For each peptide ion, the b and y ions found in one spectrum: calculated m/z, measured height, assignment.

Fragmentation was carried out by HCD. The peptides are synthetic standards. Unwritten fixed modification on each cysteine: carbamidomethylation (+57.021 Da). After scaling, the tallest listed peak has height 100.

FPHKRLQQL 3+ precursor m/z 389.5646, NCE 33
mz:132.1019 | y:93 | ion:y1
mz:245.1284 | y:60 | ion:b2
mz:260.1605 | y:16 | ion:y2
mz:333.6954 | y:4 | ion:b5 2+
mz:382.1874 | y:18 | ion:b3
mz:388.2191 | y:50 | ion:y3
mz:454.2667 | y:55 | ion:b7 2+
mz:461.7827 | y:100 | ion:y7 2+
mz:501.3031 | y:9 | ion:y4
mz:510.3091 | y:53 | ion:y8 2+
mz:518.2960 | y:10 | ion:b8 2+
mz:657.4042 | y:24 | ion:y5
mz:666.3834 | y:4 | ion:b5
mz:779.4675 | y:5 | ion:b6
mz:785.4992 | y:70 | ion:y6
mz:907.5261 | y:13 | ion:b7
mz:922.5581 | y:21 | ion:y7

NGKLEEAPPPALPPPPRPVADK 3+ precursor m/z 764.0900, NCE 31
mz:147.1128 | y:8 | ion:y1
mz:262.1397 | y:2 | ion:y2
mz:300.1666 | y:3 | ion:b3
mz:371.6901 | y:3 | ion:b7 2+
mz:413.2507 | y:8 | ion:b4
mz:420.2165 | y:25 | ion:b8 2+
mz:440.2560 | y:15 | ion:y8 2+
mz:468.7429 | y:17 | ion:b9 2+
mz:488.7823 | y:34 | ion:y9 2+
mz:517.2693 | y:7 | ion:b10 2+
mz:529.2980 | y:5 | ion:y5
mz:537.3087 | y:100 | ion:y10 2+
mz:542.2933 | y:7 | ion:b5
mz:552.7878 | y:9 | ion:b11 2+
mz:609.3299 | y:3 | ion:b12 2+
mz:671.3359 | y:6 | ion:b6
mz:726.4221 | y:6 | ion:y14 2+
mz:742.3730 | y:48 | ion:b7
mz:774.9485 | y:14 | ion:y15 2+
mz:782.4519 | y:7 | ion:y7
mz:839.4258 | y:10 | ion:b8
mz:879.5047 | y:30 | ion:y8
mz:976.5574 | y:37 | ion:y9
mz:1073.6102 | y:79 | ion:y10
mz:1104.5684 | y:14 | ion:b11
mz:1217.6525 | y:23 | ion:b12
mz:1354.7842 | y:7 | ion:y13
mz:1451.8369 | y:3 | ion:y14

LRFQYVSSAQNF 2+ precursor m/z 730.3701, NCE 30
mz:166.0863 | y:31 | ion:y1
mz:270.1924 | y:12 | ion:b2
mz:280.1292 | y:53 | ion:y2
mz:404.2292 | y:14 | ion:b6 2+
mz:408.1878 | y:12 | ion:y3
mz:417.2609 | y:6 | ion:b3
mz:447.7452 | y:6 | ion:b7 2+
mz:479.2249 | y:1 | ion:y4
mz:491.2613 | y:4 | ion:b8 2+
mz:526.7798 | y:4 | ion:b9 2+
mz:545.3195 | y:28 | ion:b4
mz:566.2569 | y:2 | ion:y5
mz:590.8091 | y:5 | ion:b10 2+
mz:647.8306 | y:1 | ion:b11 2+
mz:653.2889 | y:4 | ion:y6
mz:708.3828 | y:58 | ion:b5
mz:752.3574 | y:2 | ion:y7
mz:807.4512 | y:100 | ion:b6
mz:894.4832 | y:45 | ion:b7
mz:981.5153 | y:45 | ion:b8
mz:1052.5524 | y:73 | ion:b9
mz:1180.6110 | y:86 | ion:b10
mz:1294.6538 | y:6 | ion:b11

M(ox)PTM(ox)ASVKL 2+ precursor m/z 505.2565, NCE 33
mz:132.1019 | y:26 | ion:y1
mz:245.0954 | y:43 | ion:b2
mz:260.1969 | y:100 | ion:y2
mz:346.1431 | y:13 | ion:b3
mz:359.2653 | y:14 | ion:y3
mz:383.2124 | y:5 | ion:y7 2+
mz:431.7388 | y:34 | ion:y8 2+
mz:439.7092 | y:6 | ion:b8 2+
mz:446.2973 | y:30 | ion:y4
mz:493.1785 | y:8 | ion:b4
mz:517.3344 | y:31 | ion:y5
mz:564.2156 | y:17 | ion:b5
mz:651.2477 | y:22 | ion:b6
mz:664.3698 | y:24 | ion:y6
mz:750.3161 | y:17 | ion:b7
mz:765.4175 | y:31 | ion:y7
mz:862.4703 | y:30 | ion:y8
mz:878.4110 | y:3 | ion:b8

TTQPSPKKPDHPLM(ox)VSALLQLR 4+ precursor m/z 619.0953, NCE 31
mz:175.1190 | y:17 | ion:y1
mz:203.1026 | y:35 | ion:b2
mz:265.1765 | y:5 | ion:y4 2+
mz:288.2030 | y:16 | ion:y2
mz:321.7185 | y:7 | ion:y5 2+
mz:331.1612 | y:5 | ion:b3
mz:416.2616 | y:61 | ion:y3
mz:476.5929 | y:6 | ion:b13 3+
mz:515.2460 | y:3 | ion:b5
mz:525.6047 | y:16 | ion:b14 3+
mz:529.3456 | y:100 | ion:y4
mz:587.6382 | y:9 | ion:b16 3+
mz:609.3173 | y:6 | ion:b11 2+
mz:628.8734 | y:23 | ion:y11 2+
mz:642.4297 | y:51 | ion:y5
mz:653.7118 | y:16 | ion:y17 3+
mz:682.7225 | y:7 | ion:y18 3+
mz:697.4028 | y:7 | ion:y12 2+
mz:713.4669 | y:52 | ion:y6
mz:715.0734 | y:54 | ion:y19 3+
mz:729.3928 | y:4 | ion:b20 3+
mz:740.3937 | y:7 | ion:b7
mz:787.9034 | y:23 | ion:b14 2+
mz:791.4421 | y:12 | ion:y21 3+
mz:800.4988 | y:36 | ion:y7
mz:803.4427 | y:15 | ion:y14 2+
mz:837.4376 | y:17 | ion:b15 2+
mz:867.4902 | y:5 | ion:y15 2+
mz:880.9536 | y:7 | ion:b16 2+
mz:899.5673 | y:17 | ion:y8
mz:916.4722 | y:24 | ion:b17 2+
mz:973.0142 | y:10 | ion:b18 2+
mz:980.0640 | y:7 | ion:y17 2+
mz:1046.6027 | y:7 | ion:y9

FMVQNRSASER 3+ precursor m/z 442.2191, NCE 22
mz:175.1190 | y:1 | ion:y1
mz:279.1162 | y:9 | ion:b2
mz:353.1855 | y:1 | ion:y6 2+
mz:378.1846 | y:1 | ion:b3
mz:388.6972 | y:1 | ion:b6 2+
mz:391.1936 | y:1 | ion:y3
mz:410.2070 | y:4 | ion:y7 2+
mz:432.2133 | y:1 | ion:b7 2+
mz:462.2307 | y:1 | ion:y4
mz:467.7318 | y:1 | ion:b8 2+
mz:474.2363 | y:18 | ion:y8 2+
mz:506.2432 | y:1 | ion:b4
mz:523.7705 | y:100 | ion:y9 2+
mz:549.2627 | y:1 | ion:y5
mz:575.7691 | y:1 | ion:b10 2+
mz:589.2908 | y:30 | ion:y10 2+

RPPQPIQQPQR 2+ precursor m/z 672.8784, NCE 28
mz:175.1190 | y:53 | ion:y1
mz:254.1611 | y:14 | ion:b2
mz:479.2725 | y:12 | ion:b4
mz:594.8278 | y:100 | ion:y10 2+
mz:689.4093 | y:17 | ion:b6
mz:817.4679 | y:16 | ion:b7
mz:866.4843 | y:18 | ion:y7
mz:945.5265 | y:67 | ion:b8
mz:1091.5956 | y:23 | ion:y9
mz:1170.6378 | y:48 | ion:b10
mz:1188.6484 | y:72 | ion:y10

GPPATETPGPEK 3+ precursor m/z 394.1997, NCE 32
mz:147.1128 | y:21 | ion:y1
mz:155.0815 | y:50 | ion:b2
mz:187.1077 | y:8 | ion:y3 2+
mz:252.1343 | y:10 | ion:b3
mz:264.1448 | y:55 | ion:y5 2+
mz:276.1554 | y:5 | ion:y2
mz:323.1714 | y:5 | ion:b4
mz:373.2082 | y:39 | ion:y3
mz:430.2296 | y:60 | ion:y4
mz:527.2824 | y:100 | ion:y5
mz:553.2617 | y:3 | ion:b6
mz:628.3301 | y:7 | ion:y6

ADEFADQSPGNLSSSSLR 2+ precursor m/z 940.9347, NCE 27
mz:175.1190 | y:4 | ion:y1
mz:187.0713 | y:7 | ion:b2
mz:288.2030 | y:2 | ion:y2
mz:316.1139 | y:19 | ion:b3
mz:375.2350 | y:4 | ion:y3
mz:462.2671 | y:5 | ion:y4
mz:463.1823 | y:15 | ion:b4
mz:509.2698 | y:2 | ion:y10 2+
mz:534.2195 | y:11 | ion:b5
mz:549.2991 | y:8 | ion:y5
mz:552.7858 | y:1 | ion:y11 2+
mz:616.8151 | y:1 | ion:y12 2+
mz:636.3311 | y:20 | ion:y6
mz:649.2464 | y:10 | ion:b6
mz:674.3286 | y:1 | ion:y13 2+
mz:709.8472 | y:2 | ion:y14 2+
mz:749.4152 | y:8 | ion:y7
mz:777.3050 | y:8 | ion:b7
mz:783.3813 | y:4 | ion:y15 2+
mz:847.9026 | y:1 | ion:y16 2+
mz:863.4581 | y:3 | ion:y8
mz:864.3370 | y:17 | ion:b8
mz:905.4161 | y:1 | ion:y17 2+
mz:920.4796 | y:5 | ion:y9
mz:961.3898 | y:1 | ion:b9
mz:1017.5323 | y:100 | ion:y10
mz:1104.5643 | y:44 | ion:y11
mz:1132.4541 | y:1 | ion:b11
mz:1232.6229 | y:13 | ion:y12
mz:1245.5382 | y:3 | ion:b12
mz:1332.5702 | y:1 | ion:b13
mz:1347.6499 | y:19 | ion:y13
mz:1418.6870 | y:12 | ion:y14
mz:1506.6343 | y:1 | ion:b15
mz:1565.7554 | y:1 | ion:y15

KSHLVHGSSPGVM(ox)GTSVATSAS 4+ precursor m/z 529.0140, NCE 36
mz:106.0499 | y:62 | ion:y1
mz:177.0870 | y:22 | ion:y2
mz:216.1343 | y:5 | ion:b2
mz:264.1190 | y:4 | ion:y3
mz:283.1765 | y:9 | ion:b5 2+
mz:351.7059 | y:6 | ion:b6 2+
mz:353.1932 | y:2 | ion:b3
mz:363.1930 | y:1 | ion:b11 3+
mz:365.1667 | y:1 | ion:y4
mz:423.7327 | y:4 | ion:b8 2+
mz:445.2276 | y:18 | ion:b13 3+
mz:464.2347 | y:9 | ion:b14 3+
mz:466.2773 | y:4 | ion:b4
mz:467.2487 | y:20 | ion:b9 2+
mz:497.9173 | y:9 | ion:b15 3+
mz:515.7751 | y:4 | ion:b10 2+
mz:526.9280 | y:4 | ion:b16 3+
mz:535.2722 | y:9 | ion:y6
mz:544.2858 | y:87 | ion:b11 2+
mz:593.8200 | y:100 | ion:b12 2+
mz:617.3124 | y:2 | ion:b19 3+
mz:622.3043 | y:5 | ion:y7
mz:667.3377 | y:21 | ion:b13 2+
mz:695.8484 | y:10 | ion:b14 2+
mz:702.4045 | y:4 | ion:b6
mz:746.3723 | y:7 | ion:b15 2+
mz:789.8883 | y:10 | ion:b16 2+
mz:839.4225 | y:4 | ion:b17 2+
mz:874.9410 | y:3 | ion:b18 2+
mz:933.4901 | y:5 | ion:b9
mz:1087.5643 | y:2 | ion:b11
mz:1186.6327 | y:2 | ion:b12

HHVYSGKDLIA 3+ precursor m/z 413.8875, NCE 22
mz:138.0662 | y:1 | ion:b2 2+
mz:187.6004 | y:1 | ion:b3 2+
mz:203.1390 | y:4 | ion:y2
mz:269.1320 | y:12 | ion:b4 2+
mz:275.1251 | y:15 | ion:b2
mz:312.6481 | y:6 | ion:b5 2+
mz:341.1588 | y:1 | ion:b6 2+
mz:352.2029 | y:1 | ion:y7 2+
mz:374.1935 | y:27 | ion:b3
mz:405.2063 | y:2 | ion:b7 2+
mz:433.7346 | y:1 | ion:y8 2+
mz:462.7198 | y:15 | ion:b8 2+
mz:483.2687 | y:1 | ion:y9 2+
mz:519.2618 | y:100 | ion:b9 2+
mz:537.2568 | y:8 | ion:b4
mz:559.3450 | y:1 | ion:y5
mz:575.8038 | y:48 | ion:b10 2+
mz:616.3665 | y:6 | ion:y6
mz:624.2889 | y:2 | ion:b5
mz:681.3104 | y:2 | ion:b6
mz:703.3985 | y:18 | ion:y7
mz:809.4053 | y:3 | ion:b7
mz:866.4618 | y:1 | ion:y8
mz:924.4323 | y:2 | ion:b8
mz:1037.5164 | y:1 | ion:b9